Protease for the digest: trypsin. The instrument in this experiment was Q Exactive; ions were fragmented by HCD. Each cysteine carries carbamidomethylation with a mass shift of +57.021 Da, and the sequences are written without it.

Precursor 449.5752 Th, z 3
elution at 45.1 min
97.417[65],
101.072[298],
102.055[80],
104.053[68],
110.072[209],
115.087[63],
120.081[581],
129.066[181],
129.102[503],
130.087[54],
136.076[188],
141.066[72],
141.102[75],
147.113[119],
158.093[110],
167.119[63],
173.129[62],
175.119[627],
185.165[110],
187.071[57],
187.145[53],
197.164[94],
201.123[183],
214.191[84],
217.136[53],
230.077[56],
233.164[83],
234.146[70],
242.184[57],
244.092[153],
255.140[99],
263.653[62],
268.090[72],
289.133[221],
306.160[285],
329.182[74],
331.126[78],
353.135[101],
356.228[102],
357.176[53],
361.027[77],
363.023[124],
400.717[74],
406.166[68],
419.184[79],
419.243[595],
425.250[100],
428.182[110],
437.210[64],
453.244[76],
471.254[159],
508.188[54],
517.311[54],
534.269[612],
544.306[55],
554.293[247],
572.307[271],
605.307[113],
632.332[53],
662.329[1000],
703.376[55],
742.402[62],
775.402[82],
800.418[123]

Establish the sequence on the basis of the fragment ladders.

A precursor at m/z 449.5752 with charge 3+ means a neutral mass of 1345.704 Da.

y series, read from the C-terminus, starting from water plus a proton (19.018):
y1 175.119: +156.101 = R
y2 306.160: +131.041 = M
y3 419.243: +113.083 = L/I
y4 534.269: +115.026 = D
y5 605.307: +71.038 = A
y6 662.329: +57.022 = G
y7 775.402: +113.073 = L/I
Taking the last y ion from MH+ leaves 571.31 = a stretch of undetermined residues

From the N-terminus, the b series, with one proton (1.007) as its origin:
b2 242.184: +241.177 = possibly K + L/I (order not shown)
b3 356.228: +114.044 = N
b4 471.254: +115.026 = D
b5 572.307: +101.053 = T
b7 742.402: +170.095 = possibly A + V, or G + L/I (order not shown)

From these steps alone: [gap 241.177]NDTLGADLMR. L stands for leucine or isoleucine, which have the same mass.

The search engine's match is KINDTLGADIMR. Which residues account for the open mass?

KI accounts for the 241.177 gap (calc. 241.179).
Calculated mass 1345.702 Da; observed 1345.704 Da.

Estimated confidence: 0.99
Annotation: 101.072 internal-GA-CO; 104.053 Imm-M; 129.066 internal-GA; 158.093 y1-NH3; 175.119 y1; 187.071 internal-AD; 214.191 a2; 230.077 internal-ND; 242.184 b2; 244.092 internal-GAD; 289.133 y2-NH3; 306.160 y2; 331.126 internal-NDT; 356.228 b3; 357.176 internal-LGAD; 419.243 y3; 453.244 b4-H2O; 471.254 b4; 534.269 y4; 544.306 a5; 554.293 b5-H2O; 572.307 b5; 605.307 y5; 662.329 y6; 742.402 b7; 775.402 y7